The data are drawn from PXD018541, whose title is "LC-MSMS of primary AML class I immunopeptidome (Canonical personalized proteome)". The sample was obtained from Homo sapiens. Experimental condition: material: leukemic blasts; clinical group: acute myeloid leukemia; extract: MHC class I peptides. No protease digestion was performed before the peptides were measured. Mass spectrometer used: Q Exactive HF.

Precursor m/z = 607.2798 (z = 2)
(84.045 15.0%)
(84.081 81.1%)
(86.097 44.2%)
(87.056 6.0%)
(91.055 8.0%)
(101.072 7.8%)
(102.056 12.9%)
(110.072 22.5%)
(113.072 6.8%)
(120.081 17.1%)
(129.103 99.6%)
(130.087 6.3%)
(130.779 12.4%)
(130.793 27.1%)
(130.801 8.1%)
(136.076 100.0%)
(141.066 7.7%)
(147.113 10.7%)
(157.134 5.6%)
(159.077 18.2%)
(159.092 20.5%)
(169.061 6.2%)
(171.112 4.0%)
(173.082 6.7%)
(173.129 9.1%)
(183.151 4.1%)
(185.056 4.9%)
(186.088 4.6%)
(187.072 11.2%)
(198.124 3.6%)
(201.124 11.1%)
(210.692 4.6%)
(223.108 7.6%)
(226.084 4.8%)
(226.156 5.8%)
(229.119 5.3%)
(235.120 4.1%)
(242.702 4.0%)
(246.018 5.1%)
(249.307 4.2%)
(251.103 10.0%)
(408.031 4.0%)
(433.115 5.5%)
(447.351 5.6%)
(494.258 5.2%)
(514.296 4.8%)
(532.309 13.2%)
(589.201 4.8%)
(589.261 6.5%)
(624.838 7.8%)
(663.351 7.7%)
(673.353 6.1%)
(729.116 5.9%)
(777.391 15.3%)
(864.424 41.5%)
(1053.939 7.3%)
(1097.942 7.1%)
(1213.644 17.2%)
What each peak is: 147.113 y1 +K | 532.309 y5 | 663.351 y6 +M | 777.391 y7 +N | 864.424 y8 +S | 187.072 b2 +DA | 129.103 y1-H2O | 130.087 y1-NH3 | 514.296 y5-H2O | 169.061 b2-H2O | 159.077 a2 | 84.081 K-NH3 immonium | 86.097 L/I immonium | 87.056 N immonium | 136.076 Y immonium
Sequences that fit:
  DAYSNMGNTLK (99%)
Mods: none
Molecular formula: C50H80N14O19S
Mass error: +0.5 ppm
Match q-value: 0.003
From protein: UDP-N-acetylglucosamine--peptide N-acetylglucosaminyltransferase 110 kDa subunit (OGT, O15294)
Order taken from the database: D1-A2, G7-L10